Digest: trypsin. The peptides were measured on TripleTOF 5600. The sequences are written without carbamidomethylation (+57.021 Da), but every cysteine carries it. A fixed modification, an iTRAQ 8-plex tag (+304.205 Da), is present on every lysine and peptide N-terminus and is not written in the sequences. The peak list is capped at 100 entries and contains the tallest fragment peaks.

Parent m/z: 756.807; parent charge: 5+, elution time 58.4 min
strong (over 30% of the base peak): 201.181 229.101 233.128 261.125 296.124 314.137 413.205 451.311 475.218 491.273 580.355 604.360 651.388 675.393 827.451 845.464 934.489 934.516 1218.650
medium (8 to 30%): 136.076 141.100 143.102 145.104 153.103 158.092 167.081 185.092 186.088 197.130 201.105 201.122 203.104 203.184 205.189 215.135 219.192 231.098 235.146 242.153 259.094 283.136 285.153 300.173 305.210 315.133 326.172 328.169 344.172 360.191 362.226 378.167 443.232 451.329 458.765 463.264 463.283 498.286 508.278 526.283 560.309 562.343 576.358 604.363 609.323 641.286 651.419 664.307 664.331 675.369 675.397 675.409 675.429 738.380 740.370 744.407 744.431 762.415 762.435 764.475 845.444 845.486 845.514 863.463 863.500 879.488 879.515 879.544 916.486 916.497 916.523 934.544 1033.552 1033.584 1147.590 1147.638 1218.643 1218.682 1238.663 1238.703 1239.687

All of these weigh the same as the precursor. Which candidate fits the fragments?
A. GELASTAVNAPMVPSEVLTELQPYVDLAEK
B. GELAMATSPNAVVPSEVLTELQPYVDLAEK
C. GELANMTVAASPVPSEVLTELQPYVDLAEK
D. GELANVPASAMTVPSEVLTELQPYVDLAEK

Candidate A, GELASTAVNAPMVPSEVLTELQPYVDLAEK.

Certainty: 99%
Peak identities: imm Y (136.08) | int. AVN (285.15) | int. PSE-H2O (296.12) | cleaved tag (305.21) | int. PSE (314.14) | int. PMV (328.17) | int. PYV (360.19) | int. YVD (378.17) | int. VPSE (413.21) | y1 (451.31) | a2 (463.28) | int. PYVD (475.22) | b2 (491.27) | int. PSEVL (526.28) | y2-H2O (562.34) | a3 (576.36) | y2 (580.36) | b3 (604.36) | y3 (651.39) | y9-NH3²⁺ (675.37) | b4 (675.40) | b5-H2O (744.43) | b5 (762.44) | y4 (764.48) | b6-H2O (845.46) | b6 (863.46) | y5 (879.52) | b7-H2O (916.50) | b7 (934.52) | b8 (1033.58) | b9 (1147.64) | b10 (1218.65) | y8 (1238.70)